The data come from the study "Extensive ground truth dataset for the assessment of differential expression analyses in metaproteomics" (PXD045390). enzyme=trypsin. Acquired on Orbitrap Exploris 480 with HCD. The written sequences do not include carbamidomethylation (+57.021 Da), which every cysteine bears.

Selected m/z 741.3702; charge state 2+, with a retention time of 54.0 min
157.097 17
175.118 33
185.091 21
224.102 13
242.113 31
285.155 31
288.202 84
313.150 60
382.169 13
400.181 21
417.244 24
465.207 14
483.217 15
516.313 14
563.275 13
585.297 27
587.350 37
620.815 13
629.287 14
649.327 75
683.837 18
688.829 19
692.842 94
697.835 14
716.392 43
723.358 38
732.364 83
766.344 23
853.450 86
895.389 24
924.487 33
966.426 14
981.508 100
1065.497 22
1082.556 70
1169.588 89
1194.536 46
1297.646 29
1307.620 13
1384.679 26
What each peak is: 157.097 = a2+ | 175.118 = y1+ | 185.091 = b2+ | 224.102 = b3-H2O+ | 242.113 = b3+ | 285.155 = a4+ | 288.202 = y2+ | 313.150 = b4+ | 382.169 = b5-H2O+ | 400.181 = b5+ | 417.244 = y3+ | 483.217 = b6-H2O+ | 516.313 = y4+ | 585.297 = y11++ | 587.350 = y5+ | 620.815 = y12++ | 629.287 = b8+ | 649.327 = y13++ | 683.837 = y14-H2O++ | 692.842 = y14++ | 716.392 = y6+ | 732.364 = p-H2O++ | 766.344 = b9+ | 853.450 = y7+ | 895.389 = b10+ | 924.487 = y8+ | 966.426 = b11+ | 981.508 = y9+ | 1065.497 = b12+ | 1082.556 = y10+ | 1169.588 = y11+ | 1194.536 = b13+ | 1297.646 = y13+ | 1307.620 = b14+ | 1384.679 = y14+
Call: PSGASTGAHEAVELR
Conf.: high
Mods: none; Elemental formula: C61H100N20O23; Calculated monoisotopic mass: 1480.7270 Da; Explained intensity: 93%; Bond coverage: 14 of 14; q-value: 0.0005; Observed mass: 1480.726 Da; Termini: one end was not made by the enzyme